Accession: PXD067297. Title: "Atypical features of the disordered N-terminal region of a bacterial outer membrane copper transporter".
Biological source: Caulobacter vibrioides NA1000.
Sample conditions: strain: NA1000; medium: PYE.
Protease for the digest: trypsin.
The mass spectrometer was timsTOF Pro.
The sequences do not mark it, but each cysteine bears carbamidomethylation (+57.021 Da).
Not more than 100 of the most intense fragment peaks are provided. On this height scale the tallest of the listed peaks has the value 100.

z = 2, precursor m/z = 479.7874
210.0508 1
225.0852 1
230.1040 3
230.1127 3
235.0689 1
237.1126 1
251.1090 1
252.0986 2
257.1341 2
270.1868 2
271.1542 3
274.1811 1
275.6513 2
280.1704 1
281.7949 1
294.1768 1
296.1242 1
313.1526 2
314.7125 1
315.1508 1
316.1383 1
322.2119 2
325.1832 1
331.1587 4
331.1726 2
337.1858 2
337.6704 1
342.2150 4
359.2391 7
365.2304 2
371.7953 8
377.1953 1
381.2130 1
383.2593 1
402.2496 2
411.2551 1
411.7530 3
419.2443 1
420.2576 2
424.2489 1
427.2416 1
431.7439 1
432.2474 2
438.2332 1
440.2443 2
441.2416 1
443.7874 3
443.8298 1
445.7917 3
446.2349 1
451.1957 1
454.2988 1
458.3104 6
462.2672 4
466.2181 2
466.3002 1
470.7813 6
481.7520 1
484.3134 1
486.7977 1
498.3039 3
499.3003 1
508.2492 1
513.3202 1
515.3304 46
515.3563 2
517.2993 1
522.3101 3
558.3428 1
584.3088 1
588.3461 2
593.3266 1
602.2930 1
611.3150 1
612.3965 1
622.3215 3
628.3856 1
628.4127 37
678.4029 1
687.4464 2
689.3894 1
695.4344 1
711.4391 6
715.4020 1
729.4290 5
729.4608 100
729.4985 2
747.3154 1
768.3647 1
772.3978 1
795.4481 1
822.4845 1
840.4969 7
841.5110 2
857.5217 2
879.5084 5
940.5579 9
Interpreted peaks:
* 359.24 = y3+ +LAR
* 458.31 = y4+ +V
* 515.33 = y5+ +G
* 628.41 = y6+ +L
* 314.71 = y6++
* 729.46 = y7+ +T
* 365.23 = y7++
* 857.52 = y8+ +Q
* 230.11 = b2+ +TQ
* 331.16 = b3+ +T
* 342.22 = y3-NH3+
* 498.30 = y5-NH3+
* 711.44 = y7-H2O+
* 840.50 = y8-NH3+
* 420.26 = y8-H2O++
* 313.15 = b3-H2O+
* 470.78 = precursor-H2O++
First choice: TQTLGVLAR
How sure: secure
Competing matches: none
Mods: none
Precursor error: -0.5 ppm
Intensity explained: 63%
Source protein: Endoribonuclease L-PSP (CCNA_01143, A0A0H3C8R2)
Residues: 71-79